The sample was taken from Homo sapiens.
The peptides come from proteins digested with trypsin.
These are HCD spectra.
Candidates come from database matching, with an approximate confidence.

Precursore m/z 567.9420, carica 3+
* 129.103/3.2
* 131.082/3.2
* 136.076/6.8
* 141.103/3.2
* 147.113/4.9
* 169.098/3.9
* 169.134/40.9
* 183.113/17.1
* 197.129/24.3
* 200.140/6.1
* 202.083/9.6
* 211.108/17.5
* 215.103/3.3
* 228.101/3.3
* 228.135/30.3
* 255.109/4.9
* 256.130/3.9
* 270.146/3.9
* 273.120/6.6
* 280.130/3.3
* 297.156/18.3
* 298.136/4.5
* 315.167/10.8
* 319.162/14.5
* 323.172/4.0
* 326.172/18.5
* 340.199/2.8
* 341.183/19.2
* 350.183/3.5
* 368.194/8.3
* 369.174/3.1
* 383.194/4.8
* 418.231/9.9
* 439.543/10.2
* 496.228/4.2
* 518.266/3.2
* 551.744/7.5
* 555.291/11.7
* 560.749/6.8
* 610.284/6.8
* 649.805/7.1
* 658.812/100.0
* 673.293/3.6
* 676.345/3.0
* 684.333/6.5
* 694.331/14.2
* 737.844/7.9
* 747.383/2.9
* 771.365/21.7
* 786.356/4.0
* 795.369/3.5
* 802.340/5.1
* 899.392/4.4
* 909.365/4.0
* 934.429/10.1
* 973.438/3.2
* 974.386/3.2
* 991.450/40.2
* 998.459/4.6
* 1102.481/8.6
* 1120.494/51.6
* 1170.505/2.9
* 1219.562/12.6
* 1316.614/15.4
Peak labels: 147.113: y1+ +K | 319.162: y3+ +GN(deam) | 418.231: y4+ +V | 555.291: y5+ +H | 684.333: y6+ +E | 771.365: y7+ +S | 934.429: y8+ +Y | 991.450: y9+ +G | 496.228: y9++ | 1120.494: y10+ +E | 560.749: y10++ | 1219.562: y11+ +V | 610.284: y11++ | 1316.614: y12+ +P | 658.812: y12++ | 694.331: y13++ +A | 737.844: y14++ +S | 228.135: b2+ +LN | 315.167: b3+ +S | 129.103: y1-H2O+ | 973.438: y9-H2O+ | 1102.481: y10-H2O+ | 551.744: y10-H2O++ | 649.805: y12-H2O++ | 786.356: y15-NH3++ | 211.108: b2-NH3+ | 297.156: b3-H2O+ | 368.194: b4-H2O+ | 369.174: b4-NH3+ | 200.140: a2+ | 141.103: AP-CO internal | 169.098: AP internal | 169.134: PV-CO internal | 197.129: PV internal | 202.083: NS internal | 255.109: NSA-H2O internal | 256.130: SAP internal | 273.120: NSA internal | 326.172: PVE internal | 383.194: PVEG internal | 136.076: immonium Y
Putative IDs:
1. LNSAPVEGYSEHVGN(deam)K | secure
PTMs: deamidation on N15
Elemental formula: C73H112N20O27
Theoretical neutral mass: 1700.8006 Da
Precursor error: +2.1 ppm
Intensity explained: 83%
Bond coverage: 13 of 15
From protein: Lactosylceramide alpha-2,3-sialyltransferase (ST3GAL5, Q9UNP4)
Residues: 222-237
Stretches of unproven order: L1-N2, G14-N15